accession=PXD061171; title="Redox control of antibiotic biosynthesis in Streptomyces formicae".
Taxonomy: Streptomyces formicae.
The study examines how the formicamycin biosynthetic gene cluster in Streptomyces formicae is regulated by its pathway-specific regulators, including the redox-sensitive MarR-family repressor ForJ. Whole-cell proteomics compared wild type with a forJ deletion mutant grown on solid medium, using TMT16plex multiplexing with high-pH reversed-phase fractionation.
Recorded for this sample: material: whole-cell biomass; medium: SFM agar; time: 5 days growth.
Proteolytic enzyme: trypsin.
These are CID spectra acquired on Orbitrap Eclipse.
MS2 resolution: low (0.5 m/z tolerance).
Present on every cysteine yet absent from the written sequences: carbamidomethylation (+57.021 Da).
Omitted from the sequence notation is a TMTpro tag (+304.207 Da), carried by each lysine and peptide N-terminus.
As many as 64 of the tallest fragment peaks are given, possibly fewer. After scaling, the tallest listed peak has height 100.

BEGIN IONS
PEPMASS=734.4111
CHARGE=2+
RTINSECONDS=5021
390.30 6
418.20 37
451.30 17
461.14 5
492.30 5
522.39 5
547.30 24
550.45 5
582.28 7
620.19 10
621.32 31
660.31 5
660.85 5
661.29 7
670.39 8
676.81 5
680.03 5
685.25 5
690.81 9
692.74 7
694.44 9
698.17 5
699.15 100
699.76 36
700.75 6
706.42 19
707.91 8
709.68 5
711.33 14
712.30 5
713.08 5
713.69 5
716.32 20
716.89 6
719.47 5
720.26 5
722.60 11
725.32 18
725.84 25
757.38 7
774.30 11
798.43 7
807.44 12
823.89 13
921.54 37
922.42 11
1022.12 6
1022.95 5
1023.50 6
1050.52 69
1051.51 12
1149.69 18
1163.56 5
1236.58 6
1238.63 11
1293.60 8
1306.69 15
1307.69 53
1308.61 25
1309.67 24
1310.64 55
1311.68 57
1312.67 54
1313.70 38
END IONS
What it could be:
- LEFLNEVSGR (firm)
Elemental formula: C59[13C]7H107N15[15N]2O20; Theoretical neutral mass: 1466.8054 Da; Precursor error: +1.5 ppm; Matched intensity: 26%; Backbone bonds with an ion: 7 of 9; Protein: PAS domain-containing protein (KY5_6797, A0A291QK52); Position in protein: 277-286; Observed mass: 1466.808 Da; Order not fixed by the main ion series: E2-F3, N5-E6
Annotated peaks:
418.20	y4
661.29	y6
774.30	y7
1050.52	y9
694.44	b3
807.44	b4
1149.69	b7
1236.58	b8
1293.60	b9
757.38	y7-NH3
390.30	a1
547.30	y5 or b2
921.54	y8 or b5
725.32	prec-H2O^2+
1051.51	y9 iso1